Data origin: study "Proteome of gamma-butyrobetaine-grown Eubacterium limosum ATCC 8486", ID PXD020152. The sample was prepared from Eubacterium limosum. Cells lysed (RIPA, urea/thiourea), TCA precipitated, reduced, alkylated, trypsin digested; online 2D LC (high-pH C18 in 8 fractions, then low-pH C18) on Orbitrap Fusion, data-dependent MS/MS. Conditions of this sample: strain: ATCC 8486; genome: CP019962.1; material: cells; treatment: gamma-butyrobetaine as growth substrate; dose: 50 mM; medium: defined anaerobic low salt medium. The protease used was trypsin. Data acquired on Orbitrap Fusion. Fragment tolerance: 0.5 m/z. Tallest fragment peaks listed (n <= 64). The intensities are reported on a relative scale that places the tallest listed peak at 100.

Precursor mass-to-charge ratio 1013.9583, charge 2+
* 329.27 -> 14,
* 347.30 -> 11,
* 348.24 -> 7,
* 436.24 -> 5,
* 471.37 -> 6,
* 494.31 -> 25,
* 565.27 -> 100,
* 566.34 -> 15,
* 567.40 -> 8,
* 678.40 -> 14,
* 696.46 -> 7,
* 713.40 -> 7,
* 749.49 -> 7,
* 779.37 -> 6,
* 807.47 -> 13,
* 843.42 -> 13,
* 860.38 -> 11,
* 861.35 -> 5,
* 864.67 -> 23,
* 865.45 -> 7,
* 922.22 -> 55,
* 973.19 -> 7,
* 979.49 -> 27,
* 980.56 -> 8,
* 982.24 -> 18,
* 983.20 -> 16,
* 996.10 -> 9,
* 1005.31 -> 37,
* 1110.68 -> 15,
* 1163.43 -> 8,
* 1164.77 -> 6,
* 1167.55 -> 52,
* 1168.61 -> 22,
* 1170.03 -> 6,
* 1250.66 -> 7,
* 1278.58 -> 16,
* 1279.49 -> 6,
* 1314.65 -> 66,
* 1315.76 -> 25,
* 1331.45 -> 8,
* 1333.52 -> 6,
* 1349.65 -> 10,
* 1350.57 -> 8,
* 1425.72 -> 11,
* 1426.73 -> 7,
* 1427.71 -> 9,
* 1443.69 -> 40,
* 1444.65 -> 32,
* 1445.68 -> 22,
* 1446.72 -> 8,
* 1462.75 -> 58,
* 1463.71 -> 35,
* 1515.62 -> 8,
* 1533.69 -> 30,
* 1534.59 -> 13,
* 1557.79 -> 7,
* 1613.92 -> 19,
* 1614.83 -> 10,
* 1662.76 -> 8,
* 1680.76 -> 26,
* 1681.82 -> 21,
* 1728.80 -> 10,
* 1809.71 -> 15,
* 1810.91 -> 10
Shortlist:
- AINDGLEM[Oxidation]GMDDAIAFEAK: near certain
PTMs: oxidation on M8; Elemental formula: C85H135N21O32S2; Bond coverage: 16 of 18; Precursor neutral mass: 2025.902 Da; Order not fixed by the main ion series: A1-I2, A18-K19
Matched peaks:
- 329.27: y_3-H2O
- 347.30: y_3
- 471.37: b_5
- 494.31: y_4
- 565.27: y_5
- 678.40: y_6
- 696.46: b_7-NH3
- 713.40: b_7
- 749.49: y_7
- 807.47: y_15²⁺
- 843.42: b_8-NH3
- 860.38: b_8
- 861.35: b_8 isotope
- 864.67: y_8 or y_16²⁺
- 922.22: y_17²⁺
- 979.49: y_9
- 980.56: y_9 isotope
- 1005.31: p-H2O²⁺
- 1110.68: y_10
- 1163.43: b_11
- 1167.55: y_11
- 1168.61: y_11 isotope
- 1250.66: a_12
- 1278.58: b_12
- 1279.49: b_12 isotope
- 1314.65: y_12
- 1315.76: y_12 isotope
- 1331.45: b_13-H2O
- 1349.65: b_13
- 1350.57: b_13 isotope
- 1425.72: y_13-H2O
- 1443.69: y_13
- 1444.65: y_13 isotope
- 1462.75: b_14
- 1463.71: b_14 isotope
- 1515.62: b_15-H2O
- 1533.69: b_15
- 1534.59: b_15 isotope
- 1613.92: y_15
- 1614.83: y_15 isotope
- 1662.76: b_16-H2O
- 1680.76: b_16
- 1681.82: b_16 isotope
- 1728.80: y_16
- 1809.71: b_17
- 1810.91: b_17 isotope